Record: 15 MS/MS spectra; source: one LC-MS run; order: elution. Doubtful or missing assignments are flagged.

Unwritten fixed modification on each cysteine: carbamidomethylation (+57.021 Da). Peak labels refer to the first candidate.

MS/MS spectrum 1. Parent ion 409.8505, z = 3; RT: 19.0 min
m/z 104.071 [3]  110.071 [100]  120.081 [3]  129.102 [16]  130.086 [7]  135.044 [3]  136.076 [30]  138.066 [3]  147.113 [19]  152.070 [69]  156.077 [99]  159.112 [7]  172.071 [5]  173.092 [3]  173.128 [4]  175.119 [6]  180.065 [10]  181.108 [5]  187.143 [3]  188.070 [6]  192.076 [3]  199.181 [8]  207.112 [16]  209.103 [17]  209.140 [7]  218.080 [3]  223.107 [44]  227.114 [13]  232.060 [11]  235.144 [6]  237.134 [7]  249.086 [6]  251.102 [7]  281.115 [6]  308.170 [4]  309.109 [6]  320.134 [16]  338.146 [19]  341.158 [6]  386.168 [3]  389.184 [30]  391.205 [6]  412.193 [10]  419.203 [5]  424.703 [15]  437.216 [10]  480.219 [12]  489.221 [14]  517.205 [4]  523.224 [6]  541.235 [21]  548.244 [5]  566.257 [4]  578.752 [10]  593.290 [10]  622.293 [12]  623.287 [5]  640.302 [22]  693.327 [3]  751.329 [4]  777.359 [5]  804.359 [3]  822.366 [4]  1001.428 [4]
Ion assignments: nothing assigned
Peptide: unknown

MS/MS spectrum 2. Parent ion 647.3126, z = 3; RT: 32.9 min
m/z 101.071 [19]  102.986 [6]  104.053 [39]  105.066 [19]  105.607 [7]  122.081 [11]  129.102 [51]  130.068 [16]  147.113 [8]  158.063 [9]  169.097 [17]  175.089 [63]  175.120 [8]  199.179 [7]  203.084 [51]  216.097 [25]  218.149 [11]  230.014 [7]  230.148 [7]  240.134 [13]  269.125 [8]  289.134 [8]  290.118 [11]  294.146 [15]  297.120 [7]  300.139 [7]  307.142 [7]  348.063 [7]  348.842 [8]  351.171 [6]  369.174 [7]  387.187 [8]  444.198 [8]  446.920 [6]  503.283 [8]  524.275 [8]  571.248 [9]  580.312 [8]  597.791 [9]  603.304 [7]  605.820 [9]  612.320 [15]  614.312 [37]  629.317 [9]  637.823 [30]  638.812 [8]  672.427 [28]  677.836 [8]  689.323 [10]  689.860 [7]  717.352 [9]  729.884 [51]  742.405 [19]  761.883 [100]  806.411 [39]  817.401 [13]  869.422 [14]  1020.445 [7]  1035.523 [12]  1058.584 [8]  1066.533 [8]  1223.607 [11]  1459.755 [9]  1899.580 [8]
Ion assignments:
147.113,y1
294.146,y2
806.411,y7
1223.607,y11
612.320,y11(2+)
677.836,y12(2+)
761.883,y14(2+)
869.422,y16(2+)
203.084,b2
290.118,b3
129.102,y1-H2O
230.148,y2-CH4SO
742.405,y7-CH4SO
1058.584,y10-CH4SO
603.304,y11-H2O(2+)
729.884,y14-CH4SO(2+)
817.401,y15-NH3(2+)
175.089,a2
300.139,internal PAM
101.071,Q immonium
104.053,M immonium
Peptide: MASQPAMTSTKPSTVQM(+15.99)K (fairly high, 90%)
Bonds covered: 8 of 17

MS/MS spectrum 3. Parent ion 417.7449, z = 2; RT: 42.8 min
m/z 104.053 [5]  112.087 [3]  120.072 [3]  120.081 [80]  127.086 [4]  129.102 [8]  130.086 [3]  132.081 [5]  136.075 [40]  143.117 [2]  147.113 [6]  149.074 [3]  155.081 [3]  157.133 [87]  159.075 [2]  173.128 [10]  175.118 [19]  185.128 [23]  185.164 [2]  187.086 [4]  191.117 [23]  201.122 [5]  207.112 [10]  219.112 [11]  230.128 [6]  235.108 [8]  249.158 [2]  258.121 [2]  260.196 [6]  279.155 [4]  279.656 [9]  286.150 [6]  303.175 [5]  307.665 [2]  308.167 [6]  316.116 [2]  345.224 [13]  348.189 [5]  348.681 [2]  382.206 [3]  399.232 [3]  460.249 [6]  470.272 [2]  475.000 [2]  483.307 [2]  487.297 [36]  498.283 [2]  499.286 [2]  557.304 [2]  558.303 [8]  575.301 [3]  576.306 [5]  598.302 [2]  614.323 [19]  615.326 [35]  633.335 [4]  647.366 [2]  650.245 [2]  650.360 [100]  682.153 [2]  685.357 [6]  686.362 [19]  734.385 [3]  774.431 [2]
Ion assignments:
175.118,y1
303.175,y2
487.297,y4
650.360,y5
185.128,b2
348.189,b3
286.150,y2-NH3
399.232,y3-NH3
470.272,y4-NH3
633.335,y5-NH3
157.133,a2
207.112,internal YA-CO
235.108,internal YA
112.087,R-NH3 immonium
136.075,Y immonium
Peptide: AIYALQR (very low, 35%)

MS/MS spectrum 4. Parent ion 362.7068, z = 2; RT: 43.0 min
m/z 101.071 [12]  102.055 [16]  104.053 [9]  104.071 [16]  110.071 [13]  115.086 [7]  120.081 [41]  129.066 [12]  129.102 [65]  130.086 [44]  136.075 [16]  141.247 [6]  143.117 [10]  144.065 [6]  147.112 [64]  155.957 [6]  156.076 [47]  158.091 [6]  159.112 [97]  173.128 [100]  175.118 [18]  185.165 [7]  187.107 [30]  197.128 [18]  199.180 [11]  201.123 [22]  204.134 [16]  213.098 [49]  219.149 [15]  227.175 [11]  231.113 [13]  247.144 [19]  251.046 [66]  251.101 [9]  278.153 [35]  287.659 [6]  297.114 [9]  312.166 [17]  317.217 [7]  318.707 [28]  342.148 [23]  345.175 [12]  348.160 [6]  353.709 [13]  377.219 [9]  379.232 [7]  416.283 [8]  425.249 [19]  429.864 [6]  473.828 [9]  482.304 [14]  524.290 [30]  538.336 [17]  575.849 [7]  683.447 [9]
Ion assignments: nothing assigned
Peptide: unknown

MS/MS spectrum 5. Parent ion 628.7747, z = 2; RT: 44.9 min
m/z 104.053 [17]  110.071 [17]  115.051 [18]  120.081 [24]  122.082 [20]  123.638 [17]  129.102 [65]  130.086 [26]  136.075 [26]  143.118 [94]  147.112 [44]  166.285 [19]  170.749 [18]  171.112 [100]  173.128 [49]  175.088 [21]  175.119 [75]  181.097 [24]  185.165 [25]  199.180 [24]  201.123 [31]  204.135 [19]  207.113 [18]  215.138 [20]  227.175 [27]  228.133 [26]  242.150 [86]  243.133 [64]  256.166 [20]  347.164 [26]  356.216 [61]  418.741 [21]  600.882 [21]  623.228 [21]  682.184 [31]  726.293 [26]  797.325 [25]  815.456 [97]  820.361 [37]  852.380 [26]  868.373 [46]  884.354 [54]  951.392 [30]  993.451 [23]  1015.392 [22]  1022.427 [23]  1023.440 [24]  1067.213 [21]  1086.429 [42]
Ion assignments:
175.119,y1
726.293,y6
797.325,y7
884.354,y8
1015.392,y9
1086.429,y10
171.112,b2
242.150,b3
951.392,b10
820.361,y8-CH4SO
143.118,a2
104.053,M immonium
Peptide: AVAMSATDGM(+15.99)MR (medium, 65%); else AVAMSATDGMM(+15.99)R (very low, 35%)
The doubt is over which residue is modified.

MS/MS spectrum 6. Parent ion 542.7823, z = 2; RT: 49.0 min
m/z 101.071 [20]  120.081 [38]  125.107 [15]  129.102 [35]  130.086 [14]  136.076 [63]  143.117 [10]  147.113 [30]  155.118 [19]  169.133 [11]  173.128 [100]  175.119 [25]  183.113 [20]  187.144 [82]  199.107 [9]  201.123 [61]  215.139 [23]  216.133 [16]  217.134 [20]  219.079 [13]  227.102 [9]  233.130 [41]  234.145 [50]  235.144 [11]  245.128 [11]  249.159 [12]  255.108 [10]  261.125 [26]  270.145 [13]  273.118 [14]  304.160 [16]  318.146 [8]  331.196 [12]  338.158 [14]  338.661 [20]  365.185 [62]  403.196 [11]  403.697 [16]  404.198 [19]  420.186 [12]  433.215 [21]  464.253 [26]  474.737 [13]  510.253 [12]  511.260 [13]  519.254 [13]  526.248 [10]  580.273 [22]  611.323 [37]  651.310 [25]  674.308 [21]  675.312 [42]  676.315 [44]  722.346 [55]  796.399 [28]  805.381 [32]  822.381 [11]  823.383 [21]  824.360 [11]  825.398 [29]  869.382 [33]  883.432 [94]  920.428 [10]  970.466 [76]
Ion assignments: nothing assigned
Peptide: unidentified

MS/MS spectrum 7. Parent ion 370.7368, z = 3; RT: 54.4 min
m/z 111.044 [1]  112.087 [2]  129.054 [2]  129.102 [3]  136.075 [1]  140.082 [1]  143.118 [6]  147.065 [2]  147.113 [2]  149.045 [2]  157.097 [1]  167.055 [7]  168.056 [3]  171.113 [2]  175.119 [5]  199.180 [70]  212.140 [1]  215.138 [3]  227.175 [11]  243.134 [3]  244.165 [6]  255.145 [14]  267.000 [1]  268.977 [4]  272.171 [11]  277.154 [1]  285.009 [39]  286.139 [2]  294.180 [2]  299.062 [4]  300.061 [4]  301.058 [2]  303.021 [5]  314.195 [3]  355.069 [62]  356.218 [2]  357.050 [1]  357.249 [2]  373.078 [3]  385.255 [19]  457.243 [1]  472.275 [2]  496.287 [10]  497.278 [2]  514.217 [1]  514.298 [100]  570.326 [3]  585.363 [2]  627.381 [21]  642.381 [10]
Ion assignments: nothing assigned
Peptide: no peptide assigned

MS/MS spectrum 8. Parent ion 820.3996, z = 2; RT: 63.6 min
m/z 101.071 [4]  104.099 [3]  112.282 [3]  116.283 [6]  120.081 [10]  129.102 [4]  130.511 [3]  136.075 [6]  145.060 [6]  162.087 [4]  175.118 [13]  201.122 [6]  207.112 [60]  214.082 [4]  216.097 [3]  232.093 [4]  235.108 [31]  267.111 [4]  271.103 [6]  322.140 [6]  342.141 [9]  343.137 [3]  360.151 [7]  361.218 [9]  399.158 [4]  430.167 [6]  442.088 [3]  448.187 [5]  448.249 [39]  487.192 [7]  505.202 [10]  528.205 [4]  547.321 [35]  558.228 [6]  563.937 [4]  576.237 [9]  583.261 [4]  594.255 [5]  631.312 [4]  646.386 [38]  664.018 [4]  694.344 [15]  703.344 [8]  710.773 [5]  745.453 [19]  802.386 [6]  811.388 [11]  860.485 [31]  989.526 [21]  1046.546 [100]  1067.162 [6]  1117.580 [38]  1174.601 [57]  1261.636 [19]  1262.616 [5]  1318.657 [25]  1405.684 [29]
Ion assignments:
175.118,y1
361.218,y3
448.249,y4
547.321,y5
646.386,y6
745.453,y7
860.485,y8
989.526,y9
1046.546,y10
1117.580,y11
1174.601,y12
1261.636,y13
631.312,y13(2+)
1318.657,y14
1405.684,y15
703.344,y15(2+)
235.108,b2
322.140,b3
594.255,b7
694.344,y15-H2O(2+)
448.187,b5-H2O
505.202,b6-H2O
576.237,b7-H2O
207.112,a2
811.388,prec-H2O(2+)
145.060,internal SG
214.082,internal SGS-H2O
216.097,internal SGA
232.093,internal SGS
120.081,F immonium
Peptide: SFSGSGAGEDVVVSSVR (high, 99%)
Bonds covered: 14 of 16

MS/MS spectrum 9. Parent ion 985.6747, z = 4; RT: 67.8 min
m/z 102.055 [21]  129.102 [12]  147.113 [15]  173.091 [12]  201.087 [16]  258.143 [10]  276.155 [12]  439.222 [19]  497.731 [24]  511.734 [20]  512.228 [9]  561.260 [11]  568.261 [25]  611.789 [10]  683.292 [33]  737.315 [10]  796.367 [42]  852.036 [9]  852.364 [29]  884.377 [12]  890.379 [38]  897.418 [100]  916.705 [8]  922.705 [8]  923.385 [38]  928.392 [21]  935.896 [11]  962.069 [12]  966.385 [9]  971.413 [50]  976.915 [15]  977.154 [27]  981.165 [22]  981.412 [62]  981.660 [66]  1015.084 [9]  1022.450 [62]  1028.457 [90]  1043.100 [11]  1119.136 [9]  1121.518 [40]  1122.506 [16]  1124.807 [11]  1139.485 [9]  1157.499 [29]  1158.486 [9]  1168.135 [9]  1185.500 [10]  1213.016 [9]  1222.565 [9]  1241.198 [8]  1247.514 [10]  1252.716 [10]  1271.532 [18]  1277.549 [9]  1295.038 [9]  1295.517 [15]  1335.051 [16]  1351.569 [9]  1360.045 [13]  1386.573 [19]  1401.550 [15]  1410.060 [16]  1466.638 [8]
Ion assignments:
147.113,y1
276.155,y2
439.222,y3
568.261,y4
683.292,y5
796.367,y6
897.418,y7
1028.457,y8
1157.499,y9
1271.532,y10
1386.573,y11
1295.038,y21(2+)
1410.060,y23(2+)
201.087,b2
737.315,b7
923.385,b9
1022.450,b10
511.734,b10(2+)
1121.518,b11
561.260,b11(2+)
1222.565,b12
611.789,b12(2+)
1466.638,b14
1213.016,b22(2+)
1277.549,b23(2+)
852.036,b23(3+)
1335.051,b24(2+)
890.379,b24(3+)
928.392,b25(3+)
971.413,b26(3+)
1015.084,b27(3+)
1124.807,b30(3+)
129.102,y1-H2O
258.143,y2-H2O
1139.485,y9-H2O
1401.550,y23-NH3(2+)
173.091,a2
981.165,prec-H2O(4+)
981.412,prec-NH3(4+)
102.055,E immonium
981.660,prec-NH3(4+) M+1
Peptide: AEGENHVDAVVTEDGEKKEEEEEDNEMTLDEYEK (high, 99%)
Bonds covered: 20 of 33

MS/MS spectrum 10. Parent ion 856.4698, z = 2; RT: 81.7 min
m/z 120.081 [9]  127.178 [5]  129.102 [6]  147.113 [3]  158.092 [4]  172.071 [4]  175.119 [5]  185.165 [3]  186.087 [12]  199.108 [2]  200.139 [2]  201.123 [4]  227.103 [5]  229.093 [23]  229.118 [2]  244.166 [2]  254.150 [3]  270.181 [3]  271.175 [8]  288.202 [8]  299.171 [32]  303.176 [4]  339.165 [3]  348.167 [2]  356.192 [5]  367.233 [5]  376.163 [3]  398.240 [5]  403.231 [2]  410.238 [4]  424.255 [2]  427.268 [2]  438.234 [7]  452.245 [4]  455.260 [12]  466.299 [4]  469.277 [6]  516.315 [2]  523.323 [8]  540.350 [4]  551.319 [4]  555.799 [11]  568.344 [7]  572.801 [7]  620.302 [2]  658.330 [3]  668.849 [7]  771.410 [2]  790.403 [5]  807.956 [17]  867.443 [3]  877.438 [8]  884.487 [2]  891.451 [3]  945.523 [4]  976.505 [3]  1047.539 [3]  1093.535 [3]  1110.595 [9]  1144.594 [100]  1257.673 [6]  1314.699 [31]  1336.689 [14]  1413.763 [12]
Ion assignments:
175.119,y1
303.176,y2
620.302,y5
790.403,y7
877.438,y8
976.505,y9
1047.539,y10
1144.594,y11
572.801,y11(2+)
1257.673,y12
1314.699,y13
1413.763,y14
186.087,b2
299.171,b3
398.240,b4
455.260,b5
568.344,b6
438.234,b5-NH3
551.319,b6-NH3
158.092,a2
271.175,a3
427.268,a5
540.350,a6
201.123,internal LS
270.181,internal LVG
367.233,internal VGLP
Peptide: NALVGLPAVSGLSTEQR (fairly high, 95%)
Bonds covered: 12 of 16

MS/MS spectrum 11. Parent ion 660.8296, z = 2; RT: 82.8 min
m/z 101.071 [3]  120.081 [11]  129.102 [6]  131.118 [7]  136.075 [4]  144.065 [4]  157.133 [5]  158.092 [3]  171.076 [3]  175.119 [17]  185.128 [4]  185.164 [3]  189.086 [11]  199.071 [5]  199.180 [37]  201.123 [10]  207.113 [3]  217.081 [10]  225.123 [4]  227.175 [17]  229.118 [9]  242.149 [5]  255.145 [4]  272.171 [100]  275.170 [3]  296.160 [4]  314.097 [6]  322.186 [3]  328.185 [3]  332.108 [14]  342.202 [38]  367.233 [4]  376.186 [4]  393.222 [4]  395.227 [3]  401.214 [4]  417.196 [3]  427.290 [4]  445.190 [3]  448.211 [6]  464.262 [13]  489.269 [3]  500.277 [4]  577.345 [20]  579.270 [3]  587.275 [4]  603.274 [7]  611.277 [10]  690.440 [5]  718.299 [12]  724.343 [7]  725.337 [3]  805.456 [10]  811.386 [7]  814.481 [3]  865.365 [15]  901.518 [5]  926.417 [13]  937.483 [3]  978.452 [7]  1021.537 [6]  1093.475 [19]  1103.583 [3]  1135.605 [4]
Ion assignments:
175.119,y1
272.171,y2
603.274,y5
718.299,y6
865.365,y7
978.452,y8
1093.475,y9
227.175,b2
342.202,b3
158.092,y1-NH3
255.145,y2-NH3
199.180,a2
189.086,internal SE-CO
199.071,internal SE-H2O
201.123,internal LD-CO
217.081,internal SE
229.118,internal LD
314.097,internal DSE-H2O
332.108,internal DSE
376.186,internal DLF
489.269,internal LDLF
120.081,F immonium
Peptide: LLDLFDSEDPR via the M+1 peak (fairly high, 90%)
Bonds covered: 7 of 10

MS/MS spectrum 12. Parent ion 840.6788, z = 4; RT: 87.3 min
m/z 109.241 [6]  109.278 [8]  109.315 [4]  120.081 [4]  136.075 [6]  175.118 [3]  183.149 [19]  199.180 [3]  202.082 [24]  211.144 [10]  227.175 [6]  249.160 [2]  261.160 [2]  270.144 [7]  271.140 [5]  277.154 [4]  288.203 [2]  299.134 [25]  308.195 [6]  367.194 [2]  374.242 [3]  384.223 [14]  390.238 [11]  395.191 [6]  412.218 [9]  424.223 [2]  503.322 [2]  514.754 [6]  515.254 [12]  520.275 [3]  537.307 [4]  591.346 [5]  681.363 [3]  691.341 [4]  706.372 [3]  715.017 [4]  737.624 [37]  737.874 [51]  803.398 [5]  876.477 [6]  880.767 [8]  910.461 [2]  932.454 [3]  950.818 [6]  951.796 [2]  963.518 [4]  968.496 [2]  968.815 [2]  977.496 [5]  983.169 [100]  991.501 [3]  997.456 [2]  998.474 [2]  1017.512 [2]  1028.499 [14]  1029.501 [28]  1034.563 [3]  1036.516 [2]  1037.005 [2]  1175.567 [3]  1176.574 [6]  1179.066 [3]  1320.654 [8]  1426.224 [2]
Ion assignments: nothing assigned
Peptide: unknown

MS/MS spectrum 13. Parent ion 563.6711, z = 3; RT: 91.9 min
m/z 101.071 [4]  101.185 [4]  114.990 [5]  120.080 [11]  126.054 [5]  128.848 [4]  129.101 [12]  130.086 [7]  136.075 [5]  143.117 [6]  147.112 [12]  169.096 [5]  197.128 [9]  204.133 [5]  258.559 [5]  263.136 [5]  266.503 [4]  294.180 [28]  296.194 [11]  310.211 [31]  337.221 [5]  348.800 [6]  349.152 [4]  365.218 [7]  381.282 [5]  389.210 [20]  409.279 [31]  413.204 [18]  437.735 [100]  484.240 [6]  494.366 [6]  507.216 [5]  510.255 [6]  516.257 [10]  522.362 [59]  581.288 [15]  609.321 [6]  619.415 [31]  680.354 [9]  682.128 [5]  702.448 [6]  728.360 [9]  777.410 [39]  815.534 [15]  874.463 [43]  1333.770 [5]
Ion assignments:
147.112,y1
294.180,y2
510.255,y4
609.321,y5
680.354,y6
777.410,y7
389.210,y7(2+)
874.463,y8
437.735,y8(2+)
310.211,b3
409.279,b4
522.362,b5
619.415,b6
815.534,b8
129.101,y1-H2O
130.086,y1-NH3
381.282,a4
494.366,a5
169.096,internal PA
197.128,internal PV
296.194,internal PVV
365.218,internal VPPA
484.240,internal PAVSE
581.288,internal PPAVSE
120.080,F immonium
Peptide: LPVVLPPVPPAVSEFK (high, 99%)
Bonds covered: 11 of 15

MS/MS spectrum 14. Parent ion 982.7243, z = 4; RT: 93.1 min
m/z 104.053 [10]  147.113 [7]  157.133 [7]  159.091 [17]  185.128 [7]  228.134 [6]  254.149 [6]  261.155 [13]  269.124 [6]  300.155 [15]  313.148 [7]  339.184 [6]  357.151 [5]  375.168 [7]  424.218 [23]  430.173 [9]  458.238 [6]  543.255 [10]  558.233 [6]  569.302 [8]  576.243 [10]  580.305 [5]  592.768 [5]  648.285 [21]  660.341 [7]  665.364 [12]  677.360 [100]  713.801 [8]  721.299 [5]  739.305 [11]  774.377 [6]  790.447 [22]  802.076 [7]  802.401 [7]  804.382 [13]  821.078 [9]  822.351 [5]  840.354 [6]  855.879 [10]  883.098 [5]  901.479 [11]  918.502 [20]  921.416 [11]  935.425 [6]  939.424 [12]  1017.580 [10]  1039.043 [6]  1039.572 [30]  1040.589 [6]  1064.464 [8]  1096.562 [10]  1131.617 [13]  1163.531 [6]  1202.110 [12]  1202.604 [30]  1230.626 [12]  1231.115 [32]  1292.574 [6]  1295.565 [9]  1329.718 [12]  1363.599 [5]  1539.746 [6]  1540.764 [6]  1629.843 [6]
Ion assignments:
147.113,y1
261.155,y2
424.218,y3
580.305,y5
677.360,y6
339.184,y6(2+)
790.447,y7
918.502,y8
1017.580,y9
1131.617,y10
1329.718,y12
665.364,y12(2+)
1629.843,y15
1202.110,y22(2+)
576.243,b6
739.305,b7
840.354,b8
939.424,b9
1295.565,b12
660.341,y6-NH3
901.479,y8-NH3
1540.764,y14-H2O
430.173,b5-H2O
558.233,b6-H2O
721.299,b7-H2O
822.351,b8-H2O
921.416,b9-H2O
157.133,internal IA-CO
185.128,internal IA
228.134,internal NI
254.149,internal PGV
300.155,internal IAD
313.148,internal NPT
357.151,internal NNQ
375.168,internal LM(+15.99)N
104.053,M immonium
1202.604,y22(2+) M+1
Peptide: MGGTTQYTVNNQMVNATLM(+15.99)NIADNPTNVQLPGVYNK (fairly high, 85%)
Bonds covered: 17 of 35

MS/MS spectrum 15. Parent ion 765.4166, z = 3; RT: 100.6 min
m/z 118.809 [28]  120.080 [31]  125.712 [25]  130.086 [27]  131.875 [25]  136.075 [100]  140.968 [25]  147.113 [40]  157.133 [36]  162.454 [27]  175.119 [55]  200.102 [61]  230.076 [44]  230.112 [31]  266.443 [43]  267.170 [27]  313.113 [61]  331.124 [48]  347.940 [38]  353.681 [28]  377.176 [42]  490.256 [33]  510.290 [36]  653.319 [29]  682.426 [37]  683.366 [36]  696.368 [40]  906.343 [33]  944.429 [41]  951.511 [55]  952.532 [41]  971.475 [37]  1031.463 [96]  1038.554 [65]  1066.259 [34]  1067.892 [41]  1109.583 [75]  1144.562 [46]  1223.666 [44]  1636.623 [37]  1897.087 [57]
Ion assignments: nothing assigned
Peptide: none found

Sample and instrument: The sample was sourced from Marchantia polymorpha. Recorded for this sample: run type: fraction series; material: thallus with rhizoids; pooled conditions: Tak-1, Tak-2, Mpfer-1, Mpmri-1; extract: strong cation exchange fractionation; fraction: SCX fraction 6. Proteolysis: trypsin. MS/MS on Q Exactive Plus, fragmentation by HCD.